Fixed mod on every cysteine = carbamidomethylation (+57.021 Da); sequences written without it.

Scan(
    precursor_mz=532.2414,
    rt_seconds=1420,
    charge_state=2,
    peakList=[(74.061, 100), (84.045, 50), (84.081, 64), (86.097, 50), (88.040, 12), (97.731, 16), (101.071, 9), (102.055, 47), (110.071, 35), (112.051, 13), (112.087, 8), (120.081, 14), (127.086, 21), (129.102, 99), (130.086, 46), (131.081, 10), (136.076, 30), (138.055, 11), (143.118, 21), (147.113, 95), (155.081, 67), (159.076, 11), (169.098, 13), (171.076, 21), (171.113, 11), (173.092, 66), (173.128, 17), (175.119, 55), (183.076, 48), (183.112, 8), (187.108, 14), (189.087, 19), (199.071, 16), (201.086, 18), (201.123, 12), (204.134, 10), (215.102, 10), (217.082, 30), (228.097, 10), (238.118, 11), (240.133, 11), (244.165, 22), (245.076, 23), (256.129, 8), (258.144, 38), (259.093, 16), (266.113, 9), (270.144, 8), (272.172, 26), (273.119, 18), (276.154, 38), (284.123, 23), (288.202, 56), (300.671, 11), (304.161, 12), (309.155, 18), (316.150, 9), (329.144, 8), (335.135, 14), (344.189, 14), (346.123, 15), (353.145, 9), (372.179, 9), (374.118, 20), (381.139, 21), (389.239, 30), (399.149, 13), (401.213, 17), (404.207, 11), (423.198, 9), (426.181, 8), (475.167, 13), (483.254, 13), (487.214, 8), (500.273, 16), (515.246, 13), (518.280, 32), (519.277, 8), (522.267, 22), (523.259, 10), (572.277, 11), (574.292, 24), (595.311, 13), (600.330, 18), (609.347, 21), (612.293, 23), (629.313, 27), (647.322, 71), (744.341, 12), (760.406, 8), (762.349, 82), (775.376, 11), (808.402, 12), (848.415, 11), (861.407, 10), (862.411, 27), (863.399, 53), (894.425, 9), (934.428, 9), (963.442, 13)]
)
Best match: EATDEELEK - 99%
Modified residues: none; Formula: C43H70N10O21; Calculated monoisotopic mass: 1062.4717 Da; Error: -3.2 ppm; Intensity explained: 51%; Organism: Mus musculus; Neutral mass: 1062.468 Da
Explained peaks: 74.061: immonium T | 84.045: immonium E-H2O | 84.081: immonium K-NH3 | 86.097: immonium L/I | 88.040: immonium D | 102.055: a1 | 129.102: y1-H2O | 130.086: y1-NH3 | 147.113: y1 | 173.092: a2 | 183.076: b2-H2O | 201.086: b2 | 258.144: y2-H2O | 276.154: y2 | 284.123: b3-H2O | 346.123: int. TDE | 374.118: int. DEE | 389.239: y3 | 399.149: b4-H2O | 423.198: y7-H2O 2+ | 475.167: int. TDEE | 500.273: y4-H2O | 518.280: y4 | 629.313: y5-H2O | 647.322: y5 | 744.341: y6-H2O | 762.349: y6 | 863.399: y7 | 934.428: y8

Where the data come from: Source organism: Mus musculus. Recorded for this sample: material: whole brain; genotype: microglia-specific Grb2 knockout (Cx3cr1-Cre Grb2 fl/fl); health: hydrocephalus. Proteolysis was carried out with trypsin. Recorded with HCD fragmentation (instrument: Q Exactive Plus).